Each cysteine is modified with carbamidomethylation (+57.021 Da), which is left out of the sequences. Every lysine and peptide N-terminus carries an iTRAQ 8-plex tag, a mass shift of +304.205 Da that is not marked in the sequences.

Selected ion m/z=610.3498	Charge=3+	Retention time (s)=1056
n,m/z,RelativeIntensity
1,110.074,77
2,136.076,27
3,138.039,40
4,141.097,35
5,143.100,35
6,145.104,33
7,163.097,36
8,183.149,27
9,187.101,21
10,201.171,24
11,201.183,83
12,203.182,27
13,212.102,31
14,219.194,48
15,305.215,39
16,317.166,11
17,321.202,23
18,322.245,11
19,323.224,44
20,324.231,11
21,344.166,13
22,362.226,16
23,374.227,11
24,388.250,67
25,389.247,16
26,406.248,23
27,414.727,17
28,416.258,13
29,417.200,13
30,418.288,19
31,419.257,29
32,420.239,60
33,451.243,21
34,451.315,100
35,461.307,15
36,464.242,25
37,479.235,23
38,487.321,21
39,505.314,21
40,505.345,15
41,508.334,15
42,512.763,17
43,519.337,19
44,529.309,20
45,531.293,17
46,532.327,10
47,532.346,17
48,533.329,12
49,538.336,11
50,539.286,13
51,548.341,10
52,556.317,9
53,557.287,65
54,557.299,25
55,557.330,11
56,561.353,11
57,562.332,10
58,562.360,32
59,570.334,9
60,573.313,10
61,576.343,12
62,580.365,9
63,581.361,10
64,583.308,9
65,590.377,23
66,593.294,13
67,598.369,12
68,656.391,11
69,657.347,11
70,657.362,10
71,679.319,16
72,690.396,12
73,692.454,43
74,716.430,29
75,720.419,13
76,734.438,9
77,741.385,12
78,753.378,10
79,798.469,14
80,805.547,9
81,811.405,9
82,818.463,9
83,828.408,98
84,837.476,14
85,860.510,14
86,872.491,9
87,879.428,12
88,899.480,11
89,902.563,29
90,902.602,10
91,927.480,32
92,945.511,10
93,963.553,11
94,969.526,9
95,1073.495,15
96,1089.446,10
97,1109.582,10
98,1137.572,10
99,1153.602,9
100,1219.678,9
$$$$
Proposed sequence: DHVGDVPLLQK
Est. probability: 0.99
Mods: only the fixed ones | Monoisotopic mass: 1828.0668 Da | Precursor mass error: -21.4 ppm | Matched intensity: 28%
Fragment annotation: {"451.315": "y1+", "828.408": "b5+", "110.074": "imm. H", "420.239": "b1+", "692.454": "y3+", "305.215": "whole tag", "562.360": "y2-NH3+", "927.480": "b6+", "464.242": "b6++", "557.299": "b2+", "529.309": "a2+", "512.763": "b7++", "539.286": "b2-H2O+", "899.480": "a6+", "324.231": "internal-PLL", "902.602": "y5+", "805.547": "y4+"}

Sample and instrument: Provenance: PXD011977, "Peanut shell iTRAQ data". This one is from Arachis hypogaea. Proteins were proteolysed with trypsin. Recorded on TripleTOF 5600.